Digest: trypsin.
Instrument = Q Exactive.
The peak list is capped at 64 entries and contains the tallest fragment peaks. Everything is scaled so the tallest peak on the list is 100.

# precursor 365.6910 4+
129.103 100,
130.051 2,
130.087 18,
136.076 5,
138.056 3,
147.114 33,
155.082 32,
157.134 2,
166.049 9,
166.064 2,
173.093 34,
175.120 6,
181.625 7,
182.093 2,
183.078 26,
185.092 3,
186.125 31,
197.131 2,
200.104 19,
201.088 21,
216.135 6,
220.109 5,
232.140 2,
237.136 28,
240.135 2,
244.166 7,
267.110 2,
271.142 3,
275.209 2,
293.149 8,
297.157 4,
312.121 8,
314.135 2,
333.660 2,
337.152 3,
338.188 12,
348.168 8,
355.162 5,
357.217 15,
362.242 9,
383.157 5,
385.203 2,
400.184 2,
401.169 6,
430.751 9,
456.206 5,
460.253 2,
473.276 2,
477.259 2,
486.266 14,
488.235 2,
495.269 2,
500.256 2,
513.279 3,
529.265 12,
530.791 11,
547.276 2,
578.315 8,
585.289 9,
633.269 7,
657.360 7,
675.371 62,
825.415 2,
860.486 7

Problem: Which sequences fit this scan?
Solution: AQAEAEGKPSESKK (0.99)

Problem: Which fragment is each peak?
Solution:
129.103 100 y1-H2O,
130.051 2 ?,
130.087 18 y1-NH3,
136.076 5 ?,
138.056 3 ?,
147.114 33 y1,
155.082 32 ?,
157.134 2 ?,
166.049 9 ?,
166.064 2 ?,
173.093 34 int(AE-CO),
175.120 6 ?,
181.625 7 y3(2+),
182.093 2 b2-H2O,
183.078 26 b2-NH3,
185.092 3 int(PS),
186.125 31 int(GK),
197.131 2 ?,
200.104 19 b2,
201.088 21 int(AE),
216.135 6 int(SK),
220.109 5 ?,
232.140 2 ?,
237.136 28 y4-H2O(2+),
240.135 2 ?,
244.166 7 ?,
267.110 2 ?,
271.142 3 b3,
275.209 2 y2,
293.149 8 ?,
297.157 4 ?,
312.121 8 ?,
314.135 2 int(PSE),
333.660 2 ?,
337.152 3 ?,
338.188 12 y6(2+),
348.168 8 ?,
355.162 5 ?,
357.217 15 ?,
362.242 9 y3,
383.157 5 b4-NH3,
385.203 2 ?,
400.184 2 b4,
401.169 6 int(AEAE),
430.751 9 y8(2+),
456.206 5 ?,
460.253 2 ?,
473.276 2 y4-H2O,
477.259 2 ?,
486.266 14 y9-H2O(2+),
488.235 2 ?,
495.269 2 y9(2+),
500.256 2 ?,
513.279 3 ?,
529.265 12 int(PSESK),
530.791 11 y10(2+),
547.276 2 ?,
578.315 8 y5,
585.289 9 ?,
633.269 7 ?,
657.360 7 y6-H2O,
675.371 62 y6,
825.415 2 ?,
860.486 7 y8

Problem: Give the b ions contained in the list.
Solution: b2, b3 and b4.